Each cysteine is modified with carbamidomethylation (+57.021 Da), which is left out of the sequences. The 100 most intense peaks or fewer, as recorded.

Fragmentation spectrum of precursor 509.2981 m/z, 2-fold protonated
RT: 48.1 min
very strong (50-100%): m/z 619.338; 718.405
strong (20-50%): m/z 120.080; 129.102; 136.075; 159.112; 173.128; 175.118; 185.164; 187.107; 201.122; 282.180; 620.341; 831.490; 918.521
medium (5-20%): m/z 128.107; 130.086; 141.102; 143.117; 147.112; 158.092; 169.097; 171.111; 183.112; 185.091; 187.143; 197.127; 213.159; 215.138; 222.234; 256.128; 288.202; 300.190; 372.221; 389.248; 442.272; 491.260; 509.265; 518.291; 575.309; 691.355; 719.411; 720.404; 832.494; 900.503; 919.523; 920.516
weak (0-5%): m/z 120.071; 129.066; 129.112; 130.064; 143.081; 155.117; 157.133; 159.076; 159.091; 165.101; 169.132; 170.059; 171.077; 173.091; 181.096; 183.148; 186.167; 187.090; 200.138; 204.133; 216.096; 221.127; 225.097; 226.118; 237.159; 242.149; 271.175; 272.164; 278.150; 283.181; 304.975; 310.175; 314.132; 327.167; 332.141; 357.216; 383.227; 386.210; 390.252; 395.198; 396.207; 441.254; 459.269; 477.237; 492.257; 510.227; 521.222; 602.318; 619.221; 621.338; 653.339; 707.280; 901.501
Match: VSLVTETLR (very strong)
Modifications: none | Calculated mass: 1016.5866 Da | Precursor mass error: -4.9 ppm | Explained intensity: 67% | Bond coverage: 8 of 8 | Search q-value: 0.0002 | Source protein: S phase cyclin A-associated protein in the ER (Scaper, F8VQ70) | Residues: 283-291 | Species: Mus musculus | Precursor neutral mass: 1016.582 Da | Stretches of unproven order: none
Peak assignments: 175.12 [y1], 288.20 [y2], 389.25 [y3], 518.29 [y4], 619.34 [y5], 310.18 [y5++], 718.41 [y6], 831.49 [y7], 918.52 [y8], 187.11 [b2], 300.19 [b3], 158.09 [y1-NH3], 271.18 [y2-NH3], 372.22 [y3-NH3], 900.50 [y8-H2O], 169.10 [b2-H2O], 282.18 [b3-H2O], 159.11 [a2], 173.13 [internal SL-CO], 183.11 [internal SL-H2O], 185.16 [internal LV-CO], 187.14 [internal TL-CO], 197.13 [internal TL-H2O], 201.12 [internal SL], 213.16 [internal LV], 215.14 [internal TL], 314.13 [internal TET-H2O], 332.14 [internal TET], 129.11 [imm R], 186.17 [internal LV-CO iso1], 283.18 [b3-H2O iso1], 390.25 [y3 iso1], 620.34 [y5 iso1], 719.41 [y6 iso1], 832.49 [y7 iso1], 901.50 [y8-H2O iso1], 919.52 [y8 iso1]

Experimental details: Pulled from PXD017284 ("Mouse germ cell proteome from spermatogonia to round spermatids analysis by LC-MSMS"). Organism(s): Mus musculus. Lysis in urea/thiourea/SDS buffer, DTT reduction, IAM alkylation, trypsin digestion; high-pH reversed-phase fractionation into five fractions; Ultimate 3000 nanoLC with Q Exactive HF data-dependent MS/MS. Experimental condition: material: male germ cells; fraction: fraction 3. Protease for the digest: trypsin. The measurements used Q Exactive HF as the mass spectrometer and HCD for fragmentation.